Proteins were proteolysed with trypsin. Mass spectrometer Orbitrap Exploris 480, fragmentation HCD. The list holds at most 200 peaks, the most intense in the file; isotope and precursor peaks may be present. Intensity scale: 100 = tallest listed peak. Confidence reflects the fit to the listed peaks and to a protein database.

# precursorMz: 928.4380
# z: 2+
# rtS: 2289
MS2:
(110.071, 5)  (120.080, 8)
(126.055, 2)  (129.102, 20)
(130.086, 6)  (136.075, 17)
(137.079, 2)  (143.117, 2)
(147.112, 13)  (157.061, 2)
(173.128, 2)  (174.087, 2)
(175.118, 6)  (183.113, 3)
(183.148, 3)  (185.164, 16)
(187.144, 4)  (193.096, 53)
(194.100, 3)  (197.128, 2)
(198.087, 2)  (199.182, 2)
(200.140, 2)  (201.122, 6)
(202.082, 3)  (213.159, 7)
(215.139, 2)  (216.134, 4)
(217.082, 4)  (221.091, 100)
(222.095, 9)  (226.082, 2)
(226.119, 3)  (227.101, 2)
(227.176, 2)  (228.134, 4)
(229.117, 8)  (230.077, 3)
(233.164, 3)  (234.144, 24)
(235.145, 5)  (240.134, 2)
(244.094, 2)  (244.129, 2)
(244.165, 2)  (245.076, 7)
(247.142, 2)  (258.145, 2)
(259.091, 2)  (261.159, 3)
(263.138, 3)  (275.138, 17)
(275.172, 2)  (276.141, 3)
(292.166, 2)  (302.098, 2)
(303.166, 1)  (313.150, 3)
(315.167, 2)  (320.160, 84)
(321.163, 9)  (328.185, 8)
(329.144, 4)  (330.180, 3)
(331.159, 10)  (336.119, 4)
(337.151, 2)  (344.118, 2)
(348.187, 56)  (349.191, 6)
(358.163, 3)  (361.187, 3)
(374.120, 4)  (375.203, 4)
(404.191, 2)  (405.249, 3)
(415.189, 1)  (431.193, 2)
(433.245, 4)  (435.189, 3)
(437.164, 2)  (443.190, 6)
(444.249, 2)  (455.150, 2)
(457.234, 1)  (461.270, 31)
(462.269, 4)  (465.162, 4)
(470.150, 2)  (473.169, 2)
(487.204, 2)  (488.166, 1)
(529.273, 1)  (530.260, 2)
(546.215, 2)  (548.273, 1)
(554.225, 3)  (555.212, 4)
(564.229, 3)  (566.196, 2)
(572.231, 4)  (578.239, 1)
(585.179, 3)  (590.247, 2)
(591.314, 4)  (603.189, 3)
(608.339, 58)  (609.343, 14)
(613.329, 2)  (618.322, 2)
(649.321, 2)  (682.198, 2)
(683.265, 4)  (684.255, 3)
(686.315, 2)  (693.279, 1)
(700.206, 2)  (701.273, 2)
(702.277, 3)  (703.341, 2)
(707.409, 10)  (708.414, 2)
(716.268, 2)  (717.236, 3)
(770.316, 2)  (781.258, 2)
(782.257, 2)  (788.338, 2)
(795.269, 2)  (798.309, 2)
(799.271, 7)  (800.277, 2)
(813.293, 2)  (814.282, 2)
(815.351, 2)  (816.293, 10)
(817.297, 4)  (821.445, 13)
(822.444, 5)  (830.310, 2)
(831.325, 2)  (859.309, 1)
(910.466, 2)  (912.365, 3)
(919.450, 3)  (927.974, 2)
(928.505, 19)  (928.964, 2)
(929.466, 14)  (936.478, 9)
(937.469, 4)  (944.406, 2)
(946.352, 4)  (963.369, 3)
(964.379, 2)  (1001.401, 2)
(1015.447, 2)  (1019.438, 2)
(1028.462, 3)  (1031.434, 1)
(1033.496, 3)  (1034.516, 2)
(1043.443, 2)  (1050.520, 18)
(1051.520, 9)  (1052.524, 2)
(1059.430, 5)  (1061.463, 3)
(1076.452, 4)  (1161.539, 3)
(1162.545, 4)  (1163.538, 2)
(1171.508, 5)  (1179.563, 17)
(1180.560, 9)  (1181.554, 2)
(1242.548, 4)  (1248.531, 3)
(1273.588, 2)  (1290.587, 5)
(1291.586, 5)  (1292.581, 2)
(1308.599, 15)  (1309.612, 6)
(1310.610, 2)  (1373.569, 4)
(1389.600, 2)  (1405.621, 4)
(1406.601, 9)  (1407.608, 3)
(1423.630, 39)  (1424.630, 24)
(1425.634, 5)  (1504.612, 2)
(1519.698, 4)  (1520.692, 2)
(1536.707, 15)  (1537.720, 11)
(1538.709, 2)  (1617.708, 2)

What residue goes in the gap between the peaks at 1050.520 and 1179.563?
gap=129.043; residue=glutamate (E); residue mass=129.043

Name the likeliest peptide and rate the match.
{"GYVIDEENDNVFINSK": "confident"}

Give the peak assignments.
[(221.091, "b2"), (320.160, "b3"), (608.339, "y5"), (348.187, "y3"), (193.096, "a2"), (1423.630, "y12"), (461.270, "y4"), (1424.630, "y12 isotope"), (234.144, "y2"), (129.102, "y1-H2O"), (1050.520, "y9"), (1179.563, "y10"), (136.075, "imm. Y"), (185.164, "VI-CO internal"), (1308.599, "y11"), (1536.707, "y13"), (609.343, "y5 isotope"), (821.445, "y7"), (147.112, "y1"), (1537.720, "y13 isotope"), (707.409, "y6"), (331.159, "y3-NH3"), (1406.601, "y12-NH3"), (1051.520, "y9 isotope"), (1180.560, "y10 isotope"), (321.163, "b3 isotope"), (222.095, "b2 isotope"), (936.478, "y8"), (328.185, "VID internal"), (120.080, "imm. F"), (229.117, "ID internal"), (245.076, "DE internal"), (213.159, "VI internal"), (1309.612, "y11 isotope"), (130.086, "y1-NH3"), (349.191, "y3 isotope"), (443.190, "NDNV internal"), (201.122, "ID-CO internal"), (1291.586, "y11-NH3"), (1425.634, "y12 2nd isotope"), (822.444, "y7 isotope"), (1290.587, "y11-H2O"), (235.145, "YV-CO internal"), (216.134, "y2-H2O"), (1405.621, "y12-H2O"), (217.082, "DE-CO internal"), (462.269, "y4 isotope"), (1162.545, "y10-NH3"), (433.245, "b4"), (329.144, "DNV internal"), (375.203, "FIN internal"), (228.134, "IN internal"), (591.314, "y5-NH3"), (1519.698, "y13-NH3"), (374.120, "DEE internal"), (202.082, "NS internal"), (230.077, "ND internal"), (358.163, "IDE internal"), (194.100, "a2 isotope"), (405.249, "a4"), (1407.608, "y12-NH3 isotope"), (919.450, "y8-NH3"), (1161.539, "y10-H2O"), (261.159, "FI internal"), (1248.531, "b11"), (263.138, "YV internal"), (330.180, "y3-H2O"), (233.164, "FI-CO internal"), (361.187, "NVF internal"), (1033.496, "y9-NH3"), (708.414, "y6 isotope"), (1052.524, "y9 2nd isotope"), (344.118, "NDN internal"), (1292.581, "y11-NH3 isotope"), (315.167, "INS internal"), (1181.554, "y10 2nd isotope"), (1310.610, "y11 2nd isotope"), (137.079, "imm. Y isotope"), (174.087, "NS-CO internal"), (487.204, "IDEE internal"), (226.082, "EN-H2O internal"), (1520.692, "y13-NH3 isotope"), (244.094, "EN internal"), (530.260, "b5-H2O"), (444.249, "y4-NH3"), (1163.538, "y10-NH3 isotope"), (259.091, "EE internal"), (788.338, "b7-H2O"), (247.142, "VF internal"), (292.166, "a3"), (200.140, "IN-CO internal"), (548.273, "b5")]

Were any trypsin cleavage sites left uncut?
None.

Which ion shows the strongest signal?
The ion b2 accounts for m/z 221.091: the first 2 residues (GY), charge 1+.